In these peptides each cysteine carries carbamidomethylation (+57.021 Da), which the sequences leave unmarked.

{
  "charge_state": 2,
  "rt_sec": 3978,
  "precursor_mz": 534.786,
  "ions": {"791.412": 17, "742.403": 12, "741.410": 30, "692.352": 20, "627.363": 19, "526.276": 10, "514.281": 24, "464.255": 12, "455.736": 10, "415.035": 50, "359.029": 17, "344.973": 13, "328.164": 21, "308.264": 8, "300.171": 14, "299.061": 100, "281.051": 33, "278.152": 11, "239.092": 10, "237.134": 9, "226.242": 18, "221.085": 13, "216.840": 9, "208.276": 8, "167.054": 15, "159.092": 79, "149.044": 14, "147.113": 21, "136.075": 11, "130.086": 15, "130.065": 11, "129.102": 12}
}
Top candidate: [Formyl]-LWNLHVMK 0.85
Modifications: formylation on the N-terminus
Elemental formula: C50H77N13O11S
Intensity explained: 47%
Bonds covered: 6 of 7
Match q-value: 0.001
Source protein: Polycomb protein SUZ12 (SUZ12, Q15022)
Taxon: Homo sapiens
Precursor neutral mass: 1067.557 Da
Residues the ladder does not order: L1-W2
Fragment annotation: 129.102 [y1-H2O]; 130.086 [y1-NH3]; 147.113 [y1]; 159.092 [immonium W]; 237.134 [internal HV]; 278.152 [y2]; 300.171 [a2]; 328.164 [b2]; 455.736 [y7-NH3^2+]; 514.281 [y4]; 526.276 [parent-NH3^2+]; 627.363 [y5]; 692.352 [b5]; 741.410 [y6]; 791.412 [b6]

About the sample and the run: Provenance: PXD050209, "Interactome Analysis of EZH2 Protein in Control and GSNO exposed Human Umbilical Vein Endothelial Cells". This one is from Homo sapiens. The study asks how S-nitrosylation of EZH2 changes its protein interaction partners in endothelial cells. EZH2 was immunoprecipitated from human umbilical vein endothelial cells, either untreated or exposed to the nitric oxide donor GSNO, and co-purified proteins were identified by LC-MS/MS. Cells treated with 100 µM GSNO for 30 min; RIPA lysis; EZH2 immunoprecipitation on protein A magnetic beads; TCEP/iodoacetamide, trypsin digestion, C18 cleanup; nanoLC C18 110 min gradient, Orbitrap Exploris 240 DDA top 20. Sample details: strain: HUVEC; material: endothelial cell lysate; extract: EZH2 immunoprecipitate. The proteins underwent trypsin digestion. These are HCD spectra acquired on Orbitrap Exploris 240.